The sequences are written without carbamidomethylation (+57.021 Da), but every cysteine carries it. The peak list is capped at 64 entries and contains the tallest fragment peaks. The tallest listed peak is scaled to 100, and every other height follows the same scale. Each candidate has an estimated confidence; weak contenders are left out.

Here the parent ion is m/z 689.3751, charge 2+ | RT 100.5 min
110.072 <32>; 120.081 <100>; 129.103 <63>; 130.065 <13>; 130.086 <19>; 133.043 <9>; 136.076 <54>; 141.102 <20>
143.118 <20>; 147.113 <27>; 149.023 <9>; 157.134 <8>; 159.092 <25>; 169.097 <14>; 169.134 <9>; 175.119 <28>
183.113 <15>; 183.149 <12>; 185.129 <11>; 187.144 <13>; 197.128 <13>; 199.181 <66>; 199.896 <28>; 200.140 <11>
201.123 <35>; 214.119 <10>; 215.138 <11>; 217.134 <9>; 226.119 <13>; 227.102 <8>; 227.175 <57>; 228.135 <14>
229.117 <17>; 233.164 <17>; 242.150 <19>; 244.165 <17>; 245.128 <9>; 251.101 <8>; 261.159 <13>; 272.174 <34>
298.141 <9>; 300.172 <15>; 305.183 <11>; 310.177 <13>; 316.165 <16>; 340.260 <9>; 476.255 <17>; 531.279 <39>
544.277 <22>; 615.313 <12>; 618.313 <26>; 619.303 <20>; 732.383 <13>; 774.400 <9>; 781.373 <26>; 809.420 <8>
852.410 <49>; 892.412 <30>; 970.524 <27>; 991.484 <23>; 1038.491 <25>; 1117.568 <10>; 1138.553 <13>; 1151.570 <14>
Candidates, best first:
1. LILWAYSPEASK (near certain, 99%)
Elemental formula: C66H100N14O18; Calculated mass: 1376.7340 Da; Backbone bonds with an ion: 8 of 11; Source protein: Cadherin-related family member 1 (GEV33_013496, A0A8J6H728); Protein positions: 2755-2766; Protein's organism: Tenebrio molitor; Order not fixed by the main ion series: P8-E9, A10-S11
Peak annotations: 129.103 (y1-H2O) | 130.086 (y1-NH3) | 136.076 (imm. Y) | 147.113 (y1) | 159.092 (imm. W) | 199.181 (a2) | 227.175 (b2) | 298.141 (internal-PEA) | 305.183 (y3) | 340.260 (b3) | 531.279 (y5) | 618.313 (y6) | 781.373 (y7) | 852.410 (y8) | 1038.491 (y9) | 1151.570 (y10)

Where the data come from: Source organism: Tenebrio molitor. Sample conditions: material: ovary; time: 1 days post-eclosion. Digestion: trypsin. Instrument = Q Exactive HF; fragmentation = HCD.